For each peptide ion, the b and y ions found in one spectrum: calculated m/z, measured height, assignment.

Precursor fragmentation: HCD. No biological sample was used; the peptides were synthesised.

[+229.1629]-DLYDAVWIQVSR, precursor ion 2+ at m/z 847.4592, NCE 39
- 345.197 = 9999 "b1"
- 736.371 = 7499 "b4"
- 906.477 = 6601 "b6"
- 958.547 = 6098 "y8"
- 807.409 = 5097 "b5"
- 175.119 = 3701 "y1"
- 458.281 = 3701 "b2"
- 1349.721 = 2099 "y11"
- 1092.556 = 1999 "b7"
- 788.441 = 1800 "y6"
- 489.278 = 1500 "y4"
- 621.345 = 1500 "b3"
- 1073.574 = 1400 "y9"
- 1236.637 = 1400 "y10"
- 262.151 = 1200 "y2"
- 602.362 = 1000 "y5"
- 887.510 = 1000 "y7"
- 361.219 = 800 "y3"
- 1205.640 = 800 "b8"
- 1333.699 = 400 "b9"
- 1519.799 = 200 "b11"

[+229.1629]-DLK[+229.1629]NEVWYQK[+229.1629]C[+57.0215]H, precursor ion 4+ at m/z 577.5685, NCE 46
- 529.816 = 9999 "b5^2"
- 156.077 = 5400 "y1"
- 465.295 = 3501 "b4^2"
- 579.350 = 2800 "b6^2"
- 345.197 = 2099 "b1"
- 408.273 = 1999 "b3^2"
- 316.107 = 900 "y2"
- 672.390 = 600 "b7^2"
- 673.365 = 600 "y3"
- 458.281 = 500 "b2"
- 801.424 = 300 "y4"
- 1058.625 = 300 "b5"
- 964.487 = 200 "y5"
- 337.186 = 100 "y3^2"
- 482.747 = 100 "y5^2"
- 1157.693 = 100 "b6"

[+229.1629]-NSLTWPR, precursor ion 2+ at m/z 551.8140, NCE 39
- 645.377 = 9999 "b4"
- 544.329 = 5698 "b3"
- 272.172 = 4809 "y2"
- 175.119 = 4682 "y1"
- 431.245 = 4050 "b2"
- 344.213 = 2785 "b1"
- 759.415 = 1645 "y6"
- 831.456 = 1645 "b5"
- 458.251 = 1266 "y3"
- 559.299 = 1139 "y4"
- 672.383 = 759 "y5"

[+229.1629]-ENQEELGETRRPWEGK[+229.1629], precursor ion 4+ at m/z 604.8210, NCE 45
- 601.314 = 9999 "b3"
- 473.256 = 8998 "b2"
- 433.297 = 7997 "y2"
- 730.357 = 7900 "b4"
- 359.213 = 6298 "b1"
- 845.472 = 6000 "y5"
- 859.399 = 5297 "b5"
- 562.340 = 4199 "y3"
- 376.276 = 2800 "y1"
- 748.419 = 2099 "y4"
- 420.245 = 1500 "y8^3"
- 519.961 = 1400 "y11^3"
- 501.290 = 1000 "y6^2"
- 1029.505 = 800 "b7"
- 562.976 = 700 "y12^3"
- 722.897 = 600 "y10^2"
- 779.439 = 600 "y11^2"
- 972.484 = 600 "b6"
- 629.865 = 500 "y8^2"
- 686.690 = 500 "y15^3"
- 1158.548 = 500 "b8"
- 708.352 = 400 "b10^2"
- 423.240 = 300 "y5^2"
- 482.267 = 300 "y10^3"
- 843.960 = 300 "y12^2"
- 908.481 = 300 "y13^2"
- 681.003 = 200 "b15^3"
- 694.386 = 200 "y9^2"
- 834.929 = 200 "b12^2"
- 1001.573 = 200 "y6"
- 1021.000 = 200 "b15^2"
- 217.152 = 100 "y2^2"
- 463.260 = 100 "y9^3"
- 648.676 = 100 "y14^3"
- 786.402 = 100 "b11^2"

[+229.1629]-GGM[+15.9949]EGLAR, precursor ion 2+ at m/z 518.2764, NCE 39
- 175.119 = 9999 "y1"
- 416.262 = 5537 "y4"
- 677.313 = 1964 "b5"
- 545.304 = 1608 "y5"
- 790.397 = 1428 "b6"
- 620.291 = 893 "b4"
- 861.434 = 893 "b7"
- 246.156 = 536 "y2"
- 287.192 = 536 "b1"
- 344.213 = 536 "b2"
- 491.249 = 536 "b3"
- 359.240 = 179 "y3"

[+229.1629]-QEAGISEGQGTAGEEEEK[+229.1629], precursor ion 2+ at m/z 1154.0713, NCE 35
- 487.271 = 9999 "b2"
- 615.330 = 8886 "b4"
- 376.276 = 7778 "y1"
- 358.229 = 6664 "b1"
- 728.414 = 6664 "b5"
- 1178.574 = 6664 "y9"
- 558.308 = 5556 "b3"
- 949.468 = 5556 "y6"
- 1363.654 = 5556 "y11"
- 505.318 = 5000 "y2"
- 634.361 = 5000 "y3"
- 944.489 = 5000 "b7"
- 1129.569 = 4443 "b9"
- 1579.729 = 4443 "y13"
- 815.446 = 3889 "b6"
- 1020.505 = 3332 "y7"
- 1121.552 = 3332 "y8"
- 763.404 = 2778 "y4"
- 892.446 = 2221 "y5"
- 1287.638 = 2221 "b11"
- 1358.675 = 2221 "b12"
- 1001.510 = 1666 "b8"
- 1306.632 = 1666 "y10"
- 1492.696 = 1666 "y12"
- 1749.834 = 1666 "y15"
- 1820.871 = 1666 "y16"
- 1186.590 = 1111 "b10"

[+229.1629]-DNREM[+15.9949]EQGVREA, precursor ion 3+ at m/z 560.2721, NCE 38
- 345.197 = 9999 "b1"
- 531.289 = 4138 "y5"
- 659.347 = 2759 "y6"
- 308.174 = 2069 "b3^2"
- 603.275 = 2069 "b8^2"
- 730.859 = 1723 "b10^2"
- 459.240 = 1379 "b2"
- 788.390 = 1379 "y7"
- 372.696 = 1034 "b4^2"
- 375.199 = 1034 "y3"
- 667.810 = 1034 "y11^2"
- 474.267 = 690 "y4"
- 574.764 = 690 "b7^2"
- 652.809 = 690 "b9^2"
- 510.735 = 345 "b6^2"

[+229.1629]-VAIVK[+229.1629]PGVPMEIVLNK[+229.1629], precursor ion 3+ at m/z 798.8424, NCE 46
- 400.276 = 9999 "b2"
- 513.360 = 8197 "b3"
- 485.347 = 5698 "b5^2"
- 329.239 = 5600 "b1"
- 612.428 = 5000 "b4"
- 376.276 = 4099 "y1"
- 490.319 = 3701 "y2"
- 562.384 = 3501 "b7^2"
- 603.403 = 3501 "y3"
- 611.918 = 2300 "b8^2"
- 702.471 = 1999 "y4"
- 815.555 = 1400 "y5"
- 790.486 = 1300 "b11^2"
- 969.686 = 1200 "b5"
- 1172.691 = 900 "y8"
- 725.965 = 600 "b10^2"
- 944.598 = 500 "y6"
- 1425.834 = 400 "y11"
- 533.873 = 300 "b6^2"
- 1123.760 = 300 "b7"
- 660.444 = 200 "b9^2"
- 1066.739 = 200 "b6"
- 1075.638 = 200 "y7"
- 1222.829 = 200 "b8"